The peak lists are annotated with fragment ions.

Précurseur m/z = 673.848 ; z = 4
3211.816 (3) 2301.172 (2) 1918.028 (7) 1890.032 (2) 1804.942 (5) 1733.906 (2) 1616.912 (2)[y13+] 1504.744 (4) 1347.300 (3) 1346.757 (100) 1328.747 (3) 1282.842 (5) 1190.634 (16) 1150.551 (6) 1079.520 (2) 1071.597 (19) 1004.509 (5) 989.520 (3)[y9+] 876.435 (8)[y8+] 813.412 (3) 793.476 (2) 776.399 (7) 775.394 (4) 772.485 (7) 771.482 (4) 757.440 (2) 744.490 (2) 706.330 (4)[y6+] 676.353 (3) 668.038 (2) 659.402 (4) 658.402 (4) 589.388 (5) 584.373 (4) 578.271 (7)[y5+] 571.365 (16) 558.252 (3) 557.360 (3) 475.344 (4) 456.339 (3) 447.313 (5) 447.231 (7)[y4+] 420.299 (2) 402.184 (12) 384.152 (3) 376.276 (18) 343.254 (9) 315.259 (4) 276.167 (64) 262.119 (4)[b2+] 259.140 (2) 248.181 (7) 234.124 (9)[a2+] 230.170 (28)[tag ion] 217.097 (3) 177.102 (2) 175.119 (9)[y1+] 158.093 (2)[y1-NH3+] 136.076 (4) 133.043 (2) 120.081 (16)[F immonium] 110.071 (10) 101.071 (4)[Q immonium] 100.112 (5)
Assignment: NFSDNQLQEGK[TMT6plex]NVIGLQMGTNR (90%)
PTMs: a TMT 6/10/11-plex tag on K11; Chemical formula: C110[13C]4H187N34[15N]O38S; Calculated monoisotopic mass: 2691.3602 Da; Backbone bonds with an ion: 8 of 21; Protein: Transgelin-2 (TAGLN2, P37802); Residues: 161-182; Residues the ladder does not order: N1-F2, S3-E9, G10-V13, G15-L16, G19-N21

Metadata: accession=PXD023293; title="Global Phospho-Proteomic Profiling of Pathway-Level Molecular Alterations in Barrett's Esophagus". Sample species: Homo sapiens. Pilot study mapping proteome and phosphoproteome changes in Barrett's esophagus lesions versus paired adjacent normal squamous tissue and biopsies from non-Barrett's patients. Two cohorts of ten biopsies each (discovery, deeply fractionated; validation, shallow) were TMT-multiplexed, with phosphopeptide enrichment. Sample conditions: material: esophageal biopsy; multiplexed: Barrett's esophagus, paired adjacent normal and non-Barrett's control biopsies. Digest: trypsin. Note that the instrument was Q Exactive HF-X. These are deconvoluted peaks, so an ion of higher charge, the precursor included, can appear at its 1+ m/z.